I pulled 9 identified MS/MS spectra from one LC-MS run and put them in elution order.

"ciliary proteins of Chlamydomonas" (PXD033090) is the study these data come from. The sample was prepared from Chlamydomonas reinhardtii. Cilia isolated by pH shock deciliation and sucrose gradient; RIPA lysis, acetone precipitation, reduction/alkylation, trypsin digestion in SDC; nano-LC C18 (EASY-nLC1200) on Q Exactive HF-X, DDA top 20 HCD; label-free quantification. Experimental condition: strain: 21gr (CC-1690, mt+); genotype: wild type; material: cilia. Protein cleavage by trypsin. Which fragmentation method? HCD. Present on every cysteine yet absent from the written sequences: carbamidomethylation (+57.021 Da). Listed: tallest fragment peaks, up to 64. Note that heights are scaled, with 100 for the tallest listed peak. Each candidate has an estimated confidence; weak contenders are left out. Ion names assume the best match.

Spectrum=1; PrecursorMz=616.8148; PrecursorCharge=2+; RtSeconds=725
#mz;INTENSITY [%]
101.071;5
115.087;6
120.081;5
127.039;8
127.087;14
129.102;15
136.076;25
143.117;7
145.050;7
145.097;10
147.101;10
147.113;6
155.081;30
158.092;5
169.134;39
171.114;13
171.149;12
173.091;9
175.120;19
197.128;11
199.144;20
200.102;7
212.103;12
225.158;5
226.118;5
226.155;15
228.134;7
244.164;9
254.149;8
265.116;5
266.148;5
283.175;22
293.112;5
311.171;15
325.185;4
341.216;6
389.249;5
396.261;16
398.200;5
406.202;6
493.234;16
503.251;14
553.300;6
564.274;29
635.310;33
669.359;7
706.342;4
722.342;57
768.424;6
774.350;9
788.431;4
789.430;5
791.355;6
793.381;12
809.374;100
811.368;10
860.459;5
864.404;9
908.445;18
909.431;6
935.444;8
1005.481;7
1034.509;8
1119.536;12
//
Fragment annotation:
- 809.37: y9
- 722.34: y8
- 169.13: int(PV-CO)
- 635.31: y7
- 155.08: int(GP)
- 564.27: y6
- 175.12: y1
- 908.45: y10
- 493.23: y5
- 311.17: int(GGPV)
- 503.25: y11++
- 127.09: int(GP-CO)
- 171.11: b2
- 212.10: int(GGP)
- 1119.54: y13
- 197.13: int(PV)
- 254.15: int(GPV)
- 143.12: a2
- 228.13: b3
- 669.36: b8
- 1005.48: y11
- 791.36: y9-H2O
- 406.20: y4
- 158.09: y1-NH3
- 325.19: b4
What it could be:
#1 LGGPVSSAASSSGR, probability 0.99
Monoisotopic mass: 1231.6157 Da

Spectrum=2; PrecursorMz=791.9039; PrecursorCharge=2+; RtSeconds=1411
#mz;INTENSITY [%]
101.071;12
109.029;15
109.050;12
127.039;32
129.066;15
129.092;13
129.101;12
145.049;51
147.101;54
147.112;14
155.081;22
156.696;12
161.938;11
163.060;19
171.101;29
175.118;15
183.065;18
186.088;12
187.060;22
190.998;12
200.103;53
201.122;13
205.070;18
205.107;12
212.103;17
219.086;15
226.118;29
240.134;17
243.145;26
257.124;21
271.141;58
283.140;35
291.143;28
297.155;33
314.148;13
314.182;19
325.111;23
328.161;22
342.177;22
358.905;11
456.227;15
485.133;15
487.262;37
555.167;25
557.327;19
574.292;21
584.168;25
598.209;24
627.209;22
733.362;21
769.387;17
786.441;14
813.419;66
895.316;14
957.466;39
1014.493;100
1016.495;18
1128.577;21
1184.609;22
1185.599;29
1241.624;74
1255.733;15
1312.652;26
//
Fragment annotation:
- 1014.49: y12
- 1241.62: y15
- 813.42: y9
- 271.14: b4
- 200.10: b3
- 957.47: y11
- 487.26: y5
- 1312.65: y16
- 243.15: a4
- 342.18: b5
- 1184.61: y14
- 257.12: int(AAGG)
- 574.29: y6
- 314.18: a5
- 240.13: int(PAA)
- 456.23: b7
- 129.07: b2
- 175.12: y1
- 101.07: a2
- 186.09: int(AGG)
What it could be:
#1 GAAAAGGLGGSPAASPSGAR, probability 0.99
Monoisotopic mass: 1581.7859 Da

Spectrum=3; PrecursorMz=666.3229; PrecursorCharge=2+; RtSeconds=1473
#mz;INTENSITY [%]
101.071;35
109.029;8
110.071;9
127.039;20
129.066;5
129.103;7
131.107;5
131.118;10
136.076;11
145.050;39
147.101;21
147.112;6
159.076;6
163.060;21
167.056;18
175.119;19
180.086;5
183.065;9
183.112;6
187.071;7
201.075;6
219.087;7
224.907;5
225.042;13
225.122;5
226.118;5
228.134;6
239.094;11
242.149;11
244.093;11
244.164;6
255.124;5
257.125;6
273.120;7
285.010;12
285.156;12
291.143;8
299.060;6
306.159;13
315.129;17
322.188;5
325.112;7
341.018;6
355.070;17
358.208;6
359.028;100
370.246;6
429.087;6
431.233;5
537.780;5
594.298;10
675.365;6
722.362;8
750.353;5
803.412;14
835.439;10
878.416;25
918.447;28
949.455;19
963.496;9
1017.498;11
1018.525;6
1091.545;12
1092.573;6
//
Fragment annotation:
- 101.07: imm(Q)
- 918.45: y7
- 175.12: y1
- 315.13: b3
- 803.41: y6
- 306.16: y2
- 187.07: b2
- 159.08: a2
- 675.37: y5
What it could be:
#1 ADQVDQQQLMR, probability 0.99
Monoisotopic mass: 1330.6299 Da

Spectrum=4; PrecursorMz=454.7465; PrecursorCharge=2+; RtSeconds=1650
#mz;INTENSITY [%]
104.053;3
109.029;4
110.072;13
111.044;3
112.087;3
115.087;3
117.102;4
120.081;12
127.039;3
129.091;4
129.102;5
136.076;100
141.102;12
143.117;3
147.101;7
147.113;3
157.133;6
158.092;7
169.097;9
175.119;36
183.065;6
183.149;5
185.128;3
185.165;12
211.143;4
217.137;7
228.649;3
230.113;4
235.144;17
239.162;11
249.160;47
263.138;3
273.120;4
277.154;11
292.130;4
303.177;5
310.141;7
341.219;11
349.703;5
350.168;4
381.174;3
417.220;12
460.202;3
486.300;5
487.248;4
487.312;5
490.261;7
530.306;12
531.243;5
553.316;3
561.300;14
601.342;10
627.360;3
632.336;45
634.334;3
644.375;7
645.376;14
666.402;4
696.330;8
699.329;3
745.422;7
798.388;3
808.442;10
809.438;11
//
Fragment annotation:
- 136.08: imm(Y)
- 249.16: a2
- 632.34: y6
- 175.12: y1
- 561.30: y5
- 277.15: b2
- 158.09: y1-NH3
- 745.42: y7
- 490.26: y4
- 157.13: int(LA-CO)
- 273.12: y2-NH3
- 230.11: int(AAS)
- 112.09: imm(R-NH3)
- 185.13: int(LA)
What it could be:
#1 YLAASLDR, probability 0.99
Monoisotopic mass: 907.4763 Da

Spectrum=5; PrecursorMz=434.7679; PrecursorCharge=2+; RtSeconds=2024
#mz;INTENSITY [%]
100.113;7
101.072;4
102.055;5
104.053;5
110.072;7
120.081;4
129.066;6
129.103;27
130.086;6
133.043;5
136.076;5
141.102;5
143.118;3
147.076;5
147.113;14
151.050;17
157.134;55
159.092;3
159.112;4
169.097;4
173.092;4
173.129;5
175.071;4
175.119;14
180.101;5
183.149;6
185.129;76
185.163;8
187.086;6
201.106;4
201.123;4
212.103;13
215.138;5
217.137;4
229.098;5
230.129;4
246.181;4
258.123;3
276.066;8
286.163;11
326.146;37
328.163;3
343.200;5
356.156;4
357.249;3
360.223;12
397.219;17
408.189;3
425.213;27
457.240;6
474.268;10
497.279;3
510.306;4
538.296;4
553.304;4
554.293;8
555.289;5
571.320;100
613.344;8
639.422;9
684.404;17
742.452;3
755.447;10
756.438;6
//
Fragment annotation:
- 571.32: y5
- 185.13: b2
- 157.13: a2
- 326.15: int(PNN)
- 425.21: int(PNNV)
- 129.10: y1-H2O
- 684.40: y6
- 147.11: y1
- 212.10: int(PN)
- 360.22: y3
- 286.16: y5++
- 755.45: y7
- 474.27: y4
- 554.29: y5-NH3
- 130.09: y1-NH3
- 457.24: y4-NH3
- 343.20: y3-NH3
- 246.18: y2
- 328.16: int(NNV)
What it could be:
#1 IAIPNNVK, probability 0.99
Monoisotopic mass: 867.5178 Da

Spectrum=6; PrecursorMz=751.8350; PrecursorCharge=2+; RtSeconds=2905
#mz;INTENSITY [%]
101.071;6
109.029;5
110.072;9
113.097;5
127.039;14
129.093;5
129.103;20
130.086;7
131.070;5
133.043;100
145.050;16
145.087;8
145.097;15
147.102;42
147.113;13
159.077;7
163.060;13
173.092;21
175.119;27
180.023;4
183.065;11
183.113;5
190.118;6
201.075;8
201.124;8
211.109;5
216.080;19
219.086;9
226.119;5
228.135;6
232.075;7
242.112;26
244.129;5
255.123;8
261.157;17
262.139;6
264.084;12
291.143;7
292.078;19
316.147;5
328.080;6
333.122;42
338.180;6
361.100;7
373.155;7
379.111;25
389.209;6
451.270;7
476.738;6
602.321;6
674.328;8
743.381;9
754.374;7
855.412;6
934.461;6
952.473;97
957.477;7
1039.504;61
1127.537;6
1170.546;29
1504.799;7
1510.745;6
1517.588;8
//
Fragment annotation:
- 133.04: imm(C(cam))
- 952.47: y8
- 1039.50: y9
- 333.12: b3
- 1170.55: y10
- 175.12: y1
- 379.11: int(CMS)
- 173.09: b2
- 145.10: a2
- 361.10: int(CMS-H2O)
- 754.37: y6
- 451.27: y3
- 855.41: y7
- 934.46: y8-H2O
- 338.18: y2
- 476.74: y8++
What it could be:
#1 TACMSPTSSELYR, probability 0.99
Monoisotopic mass: 1501.6541 Da

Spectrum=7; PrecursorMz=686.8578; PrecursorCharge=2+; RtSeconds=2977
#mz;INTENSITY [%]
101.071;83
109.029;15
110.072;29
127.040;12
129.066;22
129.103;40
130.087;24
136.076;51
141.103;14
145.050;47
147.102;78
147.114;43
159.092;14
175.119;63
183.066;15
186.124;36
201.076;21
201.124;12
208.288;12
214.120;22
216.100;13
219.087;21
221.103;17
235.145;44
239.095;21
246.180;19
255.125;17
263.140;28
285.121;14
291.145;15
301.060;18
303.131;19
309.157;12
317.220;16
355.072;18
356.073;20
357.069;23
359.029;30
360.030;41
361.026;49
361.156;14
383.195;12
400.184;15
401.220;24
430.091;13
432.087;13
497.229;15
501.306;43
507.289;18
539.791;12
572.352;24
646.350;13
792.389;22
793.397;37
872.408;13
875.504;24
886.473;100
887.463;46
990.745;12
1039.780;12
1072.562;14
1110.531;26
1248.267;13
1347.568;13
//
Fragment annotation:
- 501.31: y5
- 147.11: y1
- 129.10: y1-H2O
- 186.12: a2
- 110.07: imm(H)
- 875.50: y8
- 130.09: y1-NH3
- 214.12: b2
- 246.18: y2
- 317.22: y3
- 361.16: b3
- 872.41: b7
What it could be:
#1 NVM[Oxidation]HNFLPSAVK, probability 0.99
Monoisotopic mass: 1371.6969 Da

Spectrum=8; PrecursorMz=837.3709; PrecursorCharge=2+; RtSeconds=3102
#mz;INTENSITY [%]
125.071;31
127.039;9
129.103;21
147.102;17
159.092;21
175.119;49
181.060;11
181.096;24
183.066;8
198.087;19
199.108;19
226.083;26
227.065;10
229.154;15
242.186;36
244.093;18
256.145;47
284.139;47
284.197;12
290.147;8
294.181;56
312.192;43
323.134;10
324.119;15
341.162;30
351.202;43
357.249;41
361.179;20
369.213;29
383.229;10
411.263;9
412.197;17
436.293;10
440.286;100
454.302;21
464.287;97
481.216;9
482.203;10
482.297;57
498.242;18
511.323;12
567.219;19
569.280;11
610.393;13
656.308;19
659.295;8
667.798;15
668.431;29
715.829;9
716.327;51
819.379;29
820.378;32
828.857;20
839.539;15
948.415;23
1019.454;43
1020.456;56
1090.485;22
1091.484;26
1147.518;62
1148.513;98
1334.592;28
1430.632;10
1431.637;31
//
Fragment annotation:
- 1147.52: y11
- 175.12: y1
- 1019.45: y9
- 341.16: int(PWG)
- 819.38: y7
- 226.08: b2-H2O
- 1091.48: y10 13C
- 948.42: y8
- 1090.49: y10
- 159.09: imm(W)
- 361.18: y3
- 828.86: parent-NH3++
- 567.22: b5-NH3
- 656.31: y6
- 498.24: y4
- 244.09: b2
- 412.20: int(PWGA)
- 324.12: b3-NH3
- 569.28: y5
- 323.13: b3-H2O
- 1430.63: y13
- 227.07: b2-NH3
- 481.22: y4-NH3
- 715.83: y13++
- 290.15: y2
What it could be:
#1 QDPWGAAEYSAHADR, probability 0.99
Monoisotopic mass: 1672.7230 Da

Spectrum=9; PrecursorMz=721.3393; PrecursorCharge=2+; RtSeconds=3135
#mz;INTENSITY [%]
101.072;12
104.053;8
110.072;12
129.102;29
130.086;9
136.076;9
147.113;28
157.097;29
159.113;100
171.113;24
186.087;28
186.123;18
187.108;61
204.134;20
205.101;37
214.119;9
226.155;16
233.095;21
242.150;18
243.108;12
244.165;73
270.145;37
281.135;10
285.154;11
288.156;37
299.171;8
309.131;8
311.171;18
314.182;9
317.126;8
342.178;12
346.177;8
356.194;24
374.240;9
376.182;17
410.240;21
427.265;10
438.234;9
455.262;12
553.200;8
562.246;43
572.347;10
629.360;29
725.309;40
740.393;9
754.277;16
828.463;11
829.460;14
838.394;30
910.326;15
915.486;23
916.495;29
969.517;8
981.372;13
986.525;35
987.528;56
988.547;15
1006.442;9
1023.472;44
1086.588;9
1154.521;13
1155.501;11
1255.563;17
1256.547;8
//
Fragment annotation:
- 159.11: a2
- 187.11: b2
- 1023.47: y9
- 562.25: y5
- 725.31: y6
- 288.16: b3
- 270.15: b3-H2O
- 838.39: y7
- 129.10: y1-H2O
- 147.11: y1
- 376.18: y3
- 1255.56: y11
- 1154.52: y10
- 101.07: imm(Q)
- 1006.44: y9-NH3
- 130.09: y1-NH3
- 136.08: imm(Y)
- 299.17: int(GQL)
- 317.13: int(MGQ)
- 104.05: imm(M)
What it could be:
#1 SVTMGQLYGENDK, probability 0.99
Monoisotopic mass: 1440.6555 Da
Probably mixed in: LGANVASAQGPTGLGK, charge 2, m/z 720.90; its peaks: b2 171.11, y2 204.13, b3 242.15, b4 356.19, y4 374.24, b5 455.26, y7 629.36, y10 915.49, y11 986.53